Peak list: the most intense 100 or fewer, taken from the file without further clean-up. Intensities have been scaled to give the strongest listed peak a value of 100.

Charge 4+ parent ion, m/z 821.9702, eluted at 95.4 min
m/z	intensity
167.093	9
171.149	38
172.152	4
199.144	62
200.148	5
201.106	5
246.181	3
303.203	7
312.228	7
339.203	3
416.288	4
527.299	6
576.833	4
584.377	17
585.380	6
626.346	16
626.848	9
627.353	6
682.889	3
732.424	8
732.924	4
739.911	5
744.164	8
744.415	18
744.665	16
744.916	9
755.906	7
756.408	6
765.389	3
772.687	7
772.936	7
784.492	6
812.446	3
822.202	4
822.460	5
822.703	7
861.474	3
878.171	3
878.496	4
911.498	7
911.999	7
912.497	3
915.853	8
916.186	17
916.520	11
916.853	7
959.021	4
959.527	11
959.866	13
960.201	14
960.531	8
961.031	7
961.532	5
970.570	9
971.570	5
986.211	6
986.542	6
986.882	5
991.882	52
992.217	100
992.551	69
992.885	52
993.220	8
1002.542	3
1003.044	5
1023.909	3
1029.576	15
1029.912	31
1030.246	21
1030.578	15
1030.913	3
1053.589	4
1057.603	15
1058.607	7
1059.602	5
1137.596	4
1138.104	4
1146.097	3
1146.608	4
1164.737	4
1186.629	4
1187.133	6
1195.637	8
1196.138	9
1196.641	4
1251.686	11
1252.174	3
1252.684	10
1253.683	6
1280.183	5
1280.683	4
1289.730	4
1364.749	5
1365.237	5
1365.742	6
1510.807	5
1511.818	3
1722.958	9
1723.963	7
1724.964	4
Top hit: VVLPMNSQIRILVTAADVIH(+57.02)SWTVPALGVK
Confidence in the match: highly likely, 90%
Also possible: none close
PTMs: carbamidomethylation on H20
Molecular formula: C150H250N40O40S
Mass error: +1.2 ppm
Explained intensity: 76%
Cleavages seen: 15 of 29
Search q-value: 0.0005
Order taken from the database: N6-V13, T14-D17, T23-V24, P25-A26, V29-K30
Peak labels: y(27)^3 iso1 992.217; y(27)^3 iso2 992.551; b(2) 199.144; y(27)^3 991.882; y(27)^3 iso3 992.885; a(2) 171.149; y(28)^3 iso1 1029.912; y(28)^3 iso2 1030.246; y(27)^4 iso1 744.415; y(6) 584.377; y(25)^3 iso1 916.186; y(27)^4 iso2 744.665; y(11)^2 626.346; y(10) 1057.603; y(28)^3 iso3 1030.578; y(28)^3 1029.576; y(26)^3 iso2 960.201; y(26)^3 iso1 959.866; y(25)^3 iso2 916.520; y(26)^3 959.527; y(11) 1251.686; y(11) iso1 1252.684; y(27)^4 iso3 744.916; y(9) 970.570; y(11)^2 iso1 626.848; y(26)^3 iso3 960.531; y(25)^3 915.853; y(13)^2 732.424; y(27)^4 744.164; y(10) iso1 1058.607; b(3) 312.228; y(3) 303.203; y(17)^2 iso1 911.999; y(17)^2 911.498; y(25)^3 iso3 916.853; y(11) iso2 1253.683; y(8) 784.492; y(11)^2 iso2 627.353; y(6) iso1 585.380; y(9) iso1 971.570; y(10) iso2 1059.602; b(2) iso1 200.148; y(4) 416.288; y(13)^2 iso1 732.924; a(2) iso1 172.152; y(2) 246.181; y(12)^2 682.889; y(17)^2 iso2 912.497; internal-PALG 339.203

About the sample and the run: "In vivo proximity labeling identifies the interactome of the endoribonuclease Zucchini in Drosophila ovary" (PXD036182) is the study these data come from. The specimen is from Drosophila melanogaster. Recorded for this sample: material: ovary; genotype: transgenic Zucchini-TurboID; treatment: bait: Zucchini-TurboID; extract: streptavidin-enriched biotinylated peptides. Enzymatic digestion was performed using trypsin. The fragmentation method was HCD, and the measurements were made on Orbitrap Eclipse.